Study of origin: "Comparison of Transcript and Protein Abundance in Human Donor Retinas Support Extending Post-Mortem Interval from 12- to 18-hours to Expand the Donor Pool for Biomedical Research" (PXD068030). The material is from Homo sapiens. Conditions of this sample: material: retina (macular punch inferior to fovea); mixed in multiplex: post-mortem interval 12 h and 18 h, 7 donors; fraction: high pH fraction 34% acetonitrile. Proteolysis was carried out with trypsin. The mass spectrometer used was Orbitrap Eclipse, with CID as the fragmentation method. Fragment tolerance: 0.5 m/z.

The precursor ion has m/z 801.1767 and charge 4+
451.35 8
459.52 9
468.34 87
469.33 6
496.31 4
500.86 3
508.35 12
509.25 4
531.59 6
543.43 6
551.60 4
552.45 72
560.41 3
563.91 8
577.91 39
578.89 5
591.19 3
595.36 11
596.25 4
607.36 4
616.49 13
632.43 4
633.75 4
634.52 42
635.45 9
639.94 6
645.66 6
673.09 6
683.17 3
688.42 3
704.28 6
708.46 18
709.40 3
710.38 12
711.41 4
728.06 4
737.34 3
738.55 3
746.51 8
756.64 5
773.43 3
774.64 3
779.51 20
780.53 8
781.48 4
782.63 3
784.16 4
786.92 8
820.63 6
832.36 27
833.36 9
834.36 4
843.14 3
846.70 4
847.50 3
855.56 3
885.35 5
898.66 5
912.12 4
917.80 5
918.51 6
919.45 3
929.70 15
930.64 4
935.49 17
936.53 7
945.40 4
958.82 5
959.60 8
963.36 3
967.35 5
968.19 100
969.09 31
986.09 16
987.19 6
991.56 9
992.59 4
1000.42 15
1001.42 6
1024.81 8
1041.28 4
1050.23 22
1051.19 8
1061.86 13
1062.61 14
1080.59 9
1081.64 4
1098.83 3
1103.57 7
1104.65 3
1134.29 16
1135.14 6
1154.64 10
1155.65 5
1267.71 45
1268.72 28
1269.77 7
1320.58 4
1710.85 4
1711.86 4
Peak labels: 451.35 y1 +K(tmtpro); 508.35 y2 +G; 595.36 y3 +S; 710.38 y4 +D; 935.49 y6 +PQ; 468.34 y6^2; 1103.57 y8 +PA; 552.45 y8^2; 616.49 y9^2 +Q; 746.51 y11^2 +M(ox)L; 968.19 y15^2; 632.43 b3 +(tmtpro)-LLT; 779.51 b4 +F; 991.56 b6 +PD; 1154.64 b7 +Y; 577.91 b7^2; 1267.71 b8 +L; 634.52 b8^2; 1710.85 b12; 929.70 b13^2 +M(ox); 986.09 b14^2 +L; 1050.23 b15^2 +Q; 1134.29 b17^2 +PA; 918.51 y6-NH3; 509.25 y2 iso1; 596.25 y3 iso1; 711.41 y4 iso1; 780.53 b4 iso1; 936.53 y6 iso1; 992.59 b6 iso1; 1104.65 y8 iso1; 1155.65 b7 iso1; 1268.72 b8 iso1; 1711.86 b12 iso1
Possible identities:
1. (tmtpro)-LLTFPDYLPC(cam)SVM(ox)LQPAPQDSGK(tmtpro) | near certain, 99%
Modified residues: a TMTpro tag on the N-terminus, carbamidomethylation on C10, oxidation on M13 and a TMTpro tag on K23
Elemental formula: C132[13C]14H231N29[15N]4O42S2
Calculated monoisotopic mass: 3200.6747 Da
Mass error: +0.9 ppm
Backbone bonds with an ion: 14 of 22
From protein: S-arrestin (SAG, P10523)
Organism: Homo sapiens
Observed mass: 3200.678 Da
Residues whose order the peaks leave open: L1-T3, P5-D6, P9-V12, P16-A17, P18-Q19